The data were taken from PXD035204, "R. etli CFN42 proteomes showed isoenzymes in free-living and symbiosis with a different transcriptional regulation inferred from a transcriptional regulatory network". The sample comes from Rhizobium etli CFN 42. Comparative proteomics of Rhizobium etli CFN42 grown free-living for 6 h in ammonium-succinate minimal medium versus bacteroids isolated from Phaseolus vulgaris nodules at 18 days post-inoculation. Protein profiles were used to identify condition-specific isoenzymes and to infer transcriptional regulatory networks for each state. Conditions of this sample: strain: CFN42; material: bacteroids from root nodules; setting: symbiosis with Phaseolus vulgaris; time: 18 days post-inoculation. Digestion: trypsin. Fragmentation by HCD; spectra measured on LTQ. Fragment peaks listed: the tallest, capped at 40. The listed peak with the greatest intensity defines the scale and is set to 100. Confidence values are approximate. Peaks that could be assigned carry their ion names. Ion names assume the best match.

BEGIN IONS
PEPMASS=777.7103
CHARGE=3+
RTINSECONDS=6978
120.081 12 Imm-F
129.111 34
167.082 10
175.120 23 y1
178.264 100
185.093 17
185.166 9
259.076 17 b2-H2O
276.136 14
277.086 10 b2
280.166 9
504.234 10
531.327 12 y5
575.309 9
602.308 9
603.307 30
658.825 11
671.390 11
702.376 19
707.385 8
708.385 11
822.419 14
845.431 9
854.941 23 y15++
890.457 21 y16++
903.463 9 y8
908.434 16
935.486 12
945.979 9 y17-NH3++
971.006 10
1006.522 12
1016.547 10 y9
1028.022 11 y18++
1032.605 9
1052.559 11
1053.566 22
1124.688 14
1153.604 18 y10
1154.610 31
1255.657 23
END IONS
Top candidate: EM(+15.99)FQAGELQQHLQEN(+0.98)GVTVR (0.80); or EM(+15.99)FQAGELQQHLQ(+0.98)ENGVTVR (0.05)
These differ only in where the modification sits.